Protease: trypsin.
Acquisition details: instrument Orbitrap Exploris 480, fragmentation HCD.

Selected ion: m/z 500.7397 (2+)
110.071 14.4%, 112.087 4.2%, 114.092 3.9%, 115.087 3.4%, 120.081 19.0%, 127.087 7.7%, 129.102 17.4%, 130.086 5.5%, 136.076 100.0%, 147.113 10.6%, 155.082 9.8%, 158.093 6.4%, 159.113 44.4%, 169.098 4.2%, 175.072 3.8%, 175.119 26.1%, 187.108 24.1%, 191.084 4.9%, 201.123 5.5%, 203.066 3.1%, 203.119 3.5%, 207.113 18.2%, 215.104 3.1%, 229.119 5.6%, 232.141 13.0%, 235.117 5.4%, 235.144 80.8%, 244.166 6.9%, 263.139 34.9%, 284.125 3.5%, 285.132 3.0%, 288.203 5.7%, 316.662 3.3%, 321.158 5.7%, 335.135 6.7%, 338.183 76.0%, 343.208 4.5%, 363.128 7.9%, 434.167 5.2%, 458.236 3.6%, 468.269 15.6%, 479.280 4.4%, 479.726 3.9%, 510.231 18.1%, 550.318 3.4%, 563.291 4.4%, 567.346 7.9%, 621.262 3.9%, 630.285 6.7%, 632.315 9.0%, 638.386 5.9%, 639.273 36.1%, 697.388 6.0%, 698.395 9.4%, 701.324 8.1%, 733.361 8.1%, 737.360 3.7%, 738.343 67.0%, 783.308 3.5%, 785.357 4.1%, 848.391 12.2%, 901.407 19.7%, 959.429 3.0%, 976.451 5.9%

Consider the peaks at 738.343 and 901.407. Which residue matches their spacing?
The gap equals 163.064 and corresponds to tyrosine (Y), which has a residue mass of 163.063.

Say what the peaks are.
175.119 [y_1+], 338.183 [y_2+], 510.231 [y_4+], 639.273 [y_5+], 738.343 [y_6+], 901.407 [y_7+], 263.139 [b_2+], 158.093 [y_1-NH3+], 321.158 [y_2-NH3+], 621.262 [y_5-H2O+], 235.144 [a_2+], 201.123 [internal-VE-CO], 229.119 [internal-VE], 112.087 [immonium R-NH3], 136.076 [immonium Y]

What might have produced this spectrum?
  VYVEGN(deam)YR, 99%